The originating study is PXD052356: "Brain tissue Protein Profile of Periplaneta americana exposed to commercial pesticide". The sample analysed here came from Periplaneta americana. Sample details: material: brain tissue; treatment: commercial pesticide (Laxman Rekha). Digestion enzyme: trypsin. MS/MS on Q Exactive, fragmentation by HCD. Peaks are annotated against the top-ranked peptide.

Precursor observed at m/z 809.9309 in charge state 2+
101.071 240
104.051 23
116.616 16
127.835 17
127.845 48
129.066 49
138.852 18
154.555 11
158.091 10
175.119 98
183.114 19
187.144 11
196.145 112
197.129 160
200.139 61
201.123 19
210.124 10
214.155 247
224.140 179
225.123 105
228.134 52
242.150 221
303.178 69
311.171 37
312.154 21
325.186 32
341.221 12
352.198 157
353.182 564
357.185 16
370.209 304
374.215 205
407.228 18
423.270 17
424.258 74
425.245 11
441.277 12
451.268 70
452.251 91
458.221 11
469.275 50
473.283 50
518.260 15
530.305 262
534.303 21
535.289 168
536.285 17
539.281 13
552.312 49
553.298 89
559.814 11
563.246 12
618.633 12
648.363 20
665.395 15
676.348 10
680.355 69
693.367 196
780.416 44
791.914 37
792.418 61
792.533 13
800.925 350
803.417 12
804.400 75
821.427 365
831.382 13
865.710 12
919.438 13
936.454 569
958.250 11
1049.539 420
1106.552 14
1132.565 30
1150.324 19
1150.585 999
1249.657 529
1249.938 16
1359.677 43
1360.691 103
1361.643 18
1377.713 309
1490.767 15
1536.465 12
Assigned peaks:
- 175.12: y1 +R
- 303.18: y2 +Q
- 374.22: y3 +A
- 473.28: y4 +V
- 530.31: y5 +G
- 693.37: y6 +Y
- 821.43: y7 +Q
- 936.45: y8 +D
- 1049.54: y9 +L
- 1150.59: y10 +T
- 1249.66: y11 +V
- 1377.71: y12 +Q
- 242.15: b2 +QL
- 370.21: b3 +Q
- 469.28: b4 +V
- 158.09: y1-17
- 357.19: y3-17
- 804.40: y7-17
- 1132.57: y10-18
- 1360.69: y12-17
- 680.36: y12-18(2+)
- 224.14: b2-18
- 225.12: b2-17
- 352.20: b3-18
- 353.18: b3-17
- 451.27: b4-18
- 452.25: b4-17
- 552.31: b5-18
- 553.30: b5-17
- 665.40: b6-18
- 101.07: a1
- 214.16: a2
- 800.93: prec-18(2+)
- 183.11: int(VT-18)
- 200.14: int(QV-28)
- 201.12: int(VT)
- 228.13: int(QV)
- 341.22: int(LQV)
- 458.22: int(TLDQ)
Best match: QLQVTLDQYGVAQR, near certain, 99%
Molecular formula: C70H115N21O23; Calculated mass: 1617.8475 Da; Neutral mass: 1617.847 Da